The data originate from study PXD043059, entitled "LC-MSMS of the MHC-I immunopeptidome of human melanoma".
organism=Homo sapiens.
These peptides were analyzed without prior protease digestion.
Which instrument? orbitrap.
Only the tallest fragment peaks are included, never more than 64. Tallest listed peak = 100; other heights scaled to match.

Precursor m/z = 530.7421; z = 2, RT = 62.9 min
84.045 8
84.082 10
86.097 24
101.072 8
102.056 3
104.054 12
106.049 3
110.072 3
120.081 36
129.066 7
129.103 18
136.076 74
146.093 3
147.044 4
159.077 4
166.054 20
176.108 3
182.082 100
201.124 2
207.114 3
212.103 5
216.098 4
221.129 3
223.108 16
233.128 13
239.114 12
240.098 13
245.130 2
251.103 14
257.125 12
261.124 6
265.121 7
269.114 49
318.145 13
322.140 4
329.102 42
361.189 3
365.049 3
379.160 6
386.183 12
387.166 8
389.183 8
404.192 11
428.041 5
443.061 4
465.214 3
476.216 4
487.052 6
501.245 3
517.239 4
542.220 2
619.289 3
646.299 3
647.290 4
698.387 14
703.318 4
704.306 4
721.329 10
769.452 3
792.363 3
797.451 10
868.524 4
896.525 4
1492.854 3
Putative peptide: QQFPYGASY 99%
Mods: none
Molecular formula: C50H65N11O15
Source protein: AT-rich interactive domain-containing protein 1B (ARID1B, Q8NFD5)
Position in protein: 1397-1405
Observed mass: 1059.470 Da
Order not fixed by the main ion series: Y5-G6
Peak identities: 84.045 = imm Q-NH3, 101.072 = a1, 120.081 = imm F, 129.066 = int(GA), 136.076 = imm Y, 159.077 = int(AS), 182.082 = y1, 216.098 = int(GAS), 233.128 = int(PY-CO), 239.114 = b2-H2O, 240.098 = b2-NH3, 245.130 = int(FP), 251.103 = y2-H2O, 257.125 = b2, 261.124 = int(PY), 269.114 = y2, 318.145 = int(PYG), 322.140 = y3-H2O, 379.160 = y4-H2O, 386.183 = b3-H2O, 387.166 = b3-NH3, 389.183 = int(PYGA), 404.192 = b3, 465.214 = int(FPYG), 476.216 = int(PYGAS), 501.245 = b4, 542.220 = y5-H2O, 646.299 = b5-H2O, 647.290 = b5-NH3, 703.318 = b6-H2O, 704.306 = b6-NH3, 721.329 = b6, 792.363 = b7